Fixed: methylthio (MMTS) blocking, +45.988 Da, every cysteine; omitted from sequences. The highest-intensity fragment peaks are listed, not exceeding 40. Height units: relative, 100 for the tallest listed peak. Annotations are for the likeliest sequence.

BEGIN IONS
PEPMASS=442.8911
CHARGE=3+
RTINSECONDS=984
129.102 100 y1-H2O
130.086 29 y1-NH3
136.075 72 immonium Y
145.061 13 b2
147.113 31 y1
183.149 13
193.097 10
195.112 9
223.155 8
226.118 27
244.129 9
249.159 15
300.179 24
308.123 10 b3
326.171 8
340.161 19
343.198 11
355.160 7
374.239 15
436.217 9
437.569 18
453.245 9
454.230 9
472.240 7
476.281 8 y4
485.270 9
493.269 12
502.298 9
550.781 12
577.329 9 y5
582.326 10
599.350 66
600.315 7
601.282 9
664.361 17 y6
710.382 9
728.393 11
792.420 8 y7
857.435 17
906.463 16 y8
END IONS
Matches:
1) SGYINQSTSNKK | secure
Theoretical neutral mass: 1325.6575 Da
Explained intensity: 44%
Backbone bonds with an ion: 8 of 11
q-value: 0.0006
Protein's organism: Marchantia polymorpha
Precursor neutral mass: 1325.651 Da
Another precursor seems to contribute: KVDKEEPQNLK [z=3] - b3 343.198, y3 374.239, y4 502.298, y5 599.350, y6 728.393, y7 857.435

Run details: Sample from Marchantia polymorpha. The digesting enzyme was trypsin. Spectra were acquired by HCD fragmentation; the instrument was Orbitrap Exploris 480.